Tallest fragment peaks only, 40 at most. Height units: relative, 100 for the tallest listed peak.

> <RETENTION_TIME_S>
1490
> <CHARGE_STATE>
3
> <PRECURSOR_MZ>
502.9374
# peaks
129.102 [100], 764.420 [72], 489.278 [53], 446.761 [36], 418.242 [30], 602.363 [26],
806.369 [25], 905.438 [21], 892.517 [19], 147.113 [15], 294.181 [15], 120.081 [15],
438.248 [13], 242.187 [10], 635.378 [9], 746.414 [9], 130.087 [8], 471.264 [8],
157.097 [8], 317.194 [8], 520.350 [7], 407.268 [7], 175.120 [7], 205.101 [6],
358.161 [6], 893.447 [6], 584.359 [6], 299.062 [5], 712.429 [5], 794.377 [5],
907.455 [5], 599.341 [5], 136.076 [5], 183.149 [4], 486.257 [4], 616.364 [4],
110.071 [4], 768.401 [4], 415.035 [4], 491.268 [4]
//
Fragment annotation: {"y(1)": 175.120, "y(3)": 317.194, "y(4)": 418.242, "y(5)": 489.278, "y(6)": 602.363, "b(8)": 806.369, "b(9)": 905.438, "y(5)-18": 471.264, "imm(F)": 120.081}
Likeliest peptide: AGFSKADEVLATAAR
Match probability: 0.99
Modified residues: none | Molecular formula: C65H107N19O22 | Error: +4.4 ppm | Bond coverage: 6 of 14 | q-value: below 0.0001 | Protein match: Cell division protein FtsZ (ftsZ, F0RDT7) | Location: 190-204 | Species: Cellulophaga lytica | Stretches of unproven order: A1-E8
Likely co-fragmented peptide: LKEDILFK [z=2] - y(1) 147.113, b(2) 242.187, y(2) 294.181, y(3) 407.268, b(4) 486.257, y(4) 520.350, b(5) 599.341, y(5) 635.378, b(6) 712.429, y(6) 764.420, y(7) 892.517

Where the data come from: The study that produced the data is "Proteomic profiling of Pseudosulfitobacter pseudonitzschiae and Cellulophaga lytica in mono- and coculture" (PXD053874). Organisms in this study: Cellulophaga lytica and Pseudosulfitobacter pseudonitzschiae. Recorded for this sample: material: cells from agar colonies; medium: RMAR agar (1.2% agar). The peptides result from digestion with trypsin. Mass spectrometer Orbitrap Exploris 480, fragmentation HCD.